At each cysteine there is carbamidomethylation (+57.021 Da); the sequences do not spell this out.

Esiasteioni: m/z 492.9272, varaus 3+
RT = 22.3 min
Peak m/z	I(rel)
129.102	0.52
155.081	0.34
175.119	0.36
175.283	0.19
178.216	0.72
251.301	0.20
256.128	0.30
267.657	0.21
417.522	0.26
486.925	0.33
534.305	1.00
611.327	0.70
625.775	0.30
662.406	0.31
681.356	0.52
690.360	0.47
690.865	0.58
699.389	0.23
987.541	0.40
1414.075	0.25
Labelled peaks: 534.305 [y4]; 611.327 [y10^2]; 690.865 [y12^2 M+1]; 681.356 [y12-H2O^2]; 690.360 [y12^2]; 987.541 [y8]; 175.119 [y1]; 155.081 [b2]; 486.925 [precursor-H2O^3]; 662.406 [y5]; 256.128 [b3]; 267.657 [y4^2]
Call: PGTPHSHTKPYVR - 99%
Modifications: none
Elemental formula: C66H101N21O18
Intensity explained: 67%
Bonds covered: 7 of 12
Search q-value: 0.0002
Protein: Large ribosomal subunit protein eL18 (RPL18, Q07020)
Protein positions: 156-168
Species: Homo sapiens
Neutral mass: 1475.760 Da
Peptide ends: one end was not made by the enzyme
Order not shown by the fragments: P4-H5, S6-T8, P10-V12

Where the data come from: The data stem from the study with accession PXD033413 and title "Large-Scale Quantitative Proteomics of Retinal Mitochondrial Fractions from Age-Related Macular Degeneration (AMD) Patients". Species: Homo sapiens. Sample conditions: material: retinal pigment epithelium, organelle-enriched fraction; clinical group: early AMD (Minnesota Grading System stage 2). For digestion, trypsin was used. Recorded on Orbitrap Fusion Lumos.